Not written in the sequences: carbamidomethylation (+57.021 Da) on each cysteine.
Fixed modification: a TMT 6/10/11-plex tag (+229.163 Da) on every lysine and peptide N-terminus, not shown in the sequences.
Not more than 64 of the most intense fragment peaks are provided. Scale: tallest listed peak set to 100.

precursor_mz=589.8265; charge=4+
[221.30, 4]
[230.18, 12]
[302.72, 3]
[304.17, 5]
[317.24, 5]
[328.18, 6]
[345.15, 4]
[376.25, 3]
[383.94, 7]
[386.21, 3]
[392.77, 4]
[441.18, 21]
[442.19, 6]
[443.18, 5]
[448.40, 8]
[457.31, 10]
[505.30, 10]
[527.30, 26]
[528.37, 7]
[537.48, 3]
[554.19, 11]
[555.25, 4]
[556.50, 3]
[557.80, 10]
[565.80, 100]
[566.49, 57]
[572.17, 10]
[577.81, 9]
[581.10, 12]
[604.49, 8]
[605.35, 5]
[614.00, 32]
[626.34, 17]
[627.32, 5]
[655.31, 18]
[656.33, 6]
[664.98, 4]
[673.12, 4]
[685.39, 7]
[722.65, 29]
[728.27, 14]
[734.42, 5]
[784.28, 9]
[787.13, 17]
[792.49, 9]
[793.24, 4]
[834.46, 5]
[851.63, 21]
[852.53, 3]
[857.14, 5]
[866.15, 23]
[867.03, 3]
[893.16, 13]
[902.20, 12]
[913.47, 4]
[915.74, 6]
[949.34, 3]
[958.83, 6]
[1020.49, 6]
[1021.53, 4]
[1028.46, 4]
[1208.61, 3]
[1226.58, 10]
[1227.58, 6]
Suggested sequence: SPIVFKPTDEETIHER (0.99)
Modifications: only the fixed ones; Theoretical neutral mass: 2355.2840 Da; Intensity explained: 54%; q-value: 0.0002; Precursor neutral mass: 2355.277 Da; Order not shown by the fragments: P2-I3, P7-T8
Marked peaks: 304.17 is y2 | 317.24 is b1 | 328.18 is y5²⁺ | 386.21 is a2 | 392.77 is y6²⁺ | 441.18 is y3 | 442.19 is y3+i | 457.31 is y7²⁺ | 527.30 is b3 | 528.37 is b3+i | 554.19 is y4 | 555.25 is y4+i | 577.81 is y12³⁺ | 614.00 is y10²⁺ | 626.34 is b4 | 627.32 is b4+i | 655.31 is y5 | 656.33 is y5+i | 664.98 is b8²⁺ | 722.65 is b9²⁺ | 728.27 is b15³⁺ | 784.28 is y6 | 787.13 is b10²⁺ | 792.49 is y11²⁺ | 851.63 is b11²⁺ | 866.15 is y12²⁺ | 893.16 is b12-H2O²⁺ | 902.20 is b12²⁺ | 913.47 is y7 | 1020.49 is y15²⁺ | 1028.46 is y8 | 1226.58 is y10 | 1227.58 is y10+i

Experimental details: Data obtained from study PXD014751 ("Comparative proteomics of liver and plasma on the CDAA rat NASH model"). Species sampled: Rattus norvegicus. The sample: strain: Han Wistar (RjHan:WI); time: 12 weeks on diet; diet: CDAA and CSAA animals mixed in one TMT plex. The protease used was trypsin. Tandem mass spectra were obtained on Orbitrap Fusion Lumos by means of CID fragmentation. Fragments were measured at unit resolution, so match them within 0.5 m/z.